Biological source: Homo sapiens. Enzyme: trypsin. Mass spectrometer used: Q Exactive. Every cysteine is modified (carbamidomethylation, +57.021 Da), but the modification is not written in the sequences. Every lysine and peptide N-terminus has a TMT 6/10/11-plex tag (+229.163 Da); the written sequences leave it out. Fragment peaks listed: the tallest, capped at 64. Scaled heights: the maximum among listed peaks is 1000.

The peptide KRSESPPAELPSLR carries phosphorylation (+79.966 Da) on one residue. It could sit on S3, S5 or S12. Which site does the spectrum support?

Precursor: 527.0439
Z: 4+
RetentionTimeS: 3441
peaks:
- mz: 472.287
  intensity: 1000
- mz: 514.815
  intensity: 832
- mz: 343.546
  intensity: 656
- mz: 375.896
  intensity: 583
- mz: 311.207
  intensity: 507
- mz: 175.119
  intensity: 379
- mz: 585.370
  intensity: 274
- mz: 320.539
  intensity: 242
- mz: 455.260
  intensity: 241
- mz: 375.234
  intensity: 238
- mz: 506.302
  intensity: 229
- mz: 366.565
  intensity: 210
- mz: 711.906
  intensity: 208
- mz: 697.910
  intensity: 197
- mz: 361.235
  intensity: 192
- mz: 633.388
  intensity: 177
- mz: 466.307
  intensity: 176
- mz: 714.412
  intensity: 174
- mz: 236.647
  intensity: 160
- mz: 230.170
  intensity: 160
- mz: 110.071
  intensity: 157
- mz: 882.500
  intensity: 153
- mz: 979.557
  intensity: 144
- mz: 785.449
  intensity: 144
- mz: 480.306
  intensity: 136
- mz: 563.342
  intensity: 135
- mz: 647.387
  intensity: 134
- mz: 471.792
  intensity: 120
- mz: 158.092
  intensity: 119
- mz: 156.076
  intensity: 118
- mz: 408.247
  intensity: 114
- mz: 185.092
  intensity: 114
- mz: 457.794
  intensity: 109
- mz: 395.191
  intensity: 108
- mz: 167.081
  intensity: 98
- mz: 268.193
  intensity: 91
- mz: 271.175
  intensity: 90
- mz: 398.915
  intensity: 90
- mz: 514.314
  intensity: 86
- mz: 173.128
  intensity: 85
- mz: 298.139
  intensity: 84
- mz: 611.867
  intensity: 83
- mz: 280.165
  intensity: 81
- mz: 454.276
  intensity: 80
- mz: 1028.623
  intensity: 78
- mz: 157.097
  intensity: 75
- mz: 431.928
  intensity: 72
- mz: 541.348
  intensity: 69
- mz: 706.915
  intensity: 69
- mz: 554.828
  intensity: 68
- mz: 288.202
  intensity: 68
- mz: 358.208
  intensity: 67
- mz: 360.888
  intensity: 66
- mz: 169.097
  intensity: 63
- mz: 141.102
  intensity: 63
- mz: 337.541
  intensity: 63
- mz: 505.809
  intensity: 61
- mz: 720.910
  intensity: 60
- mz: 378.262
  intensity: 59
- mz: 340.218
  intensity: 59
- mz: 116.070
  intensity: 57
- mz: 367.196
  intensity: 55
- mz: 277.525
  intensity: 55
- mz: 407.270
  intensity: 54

The modification is placed on S5, which gives KRSES(+79.97)PPAELPSLR. Localization to S5 is in line with b3 3+ at 277.525, b4 3+ at 320.539 and b4 2+ at 480.306; localization to S3 is not. A fit to y3 at 375.234, y4 at 472.287 and y5 at 585.370 is obtained with S5 and not with S12.

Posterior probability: 98%
Fragment ions:
141.10	int(PA-CO)
157.10	int(PS-CO)
158.09	y1-NH3
167.08	int(PS-H2O)
169.10	int(PA)
175.12	y1
185.09	int(PS)
230.17	whole tag
236.65	y4 2+
271.18	y2-NH3
277.53	b3 3+
288.20	y2
298.14	int(PAE)
320.54	b4 3+
358.21	y3-NH3
375.23	y3
395.19	int(PPAE)
407.27	b3-NH3 2+
454.28	y4-H2O
455.26	y4-NH3
471.79	b4-NH3 2+
472.29	y4
480.31	b4 2+
514.82	b5-H3PO4 2+
563.34	b6-H3PO4 2+
585.37	y5
611.87	b7-H3PO4 2+
647.39	b8-H3PO4 2+
711.91	b9-H3PO4 2+
714.41	y6
785.45	y7
882.50	y8
979.56	y9
1028.62	b5-H3PO4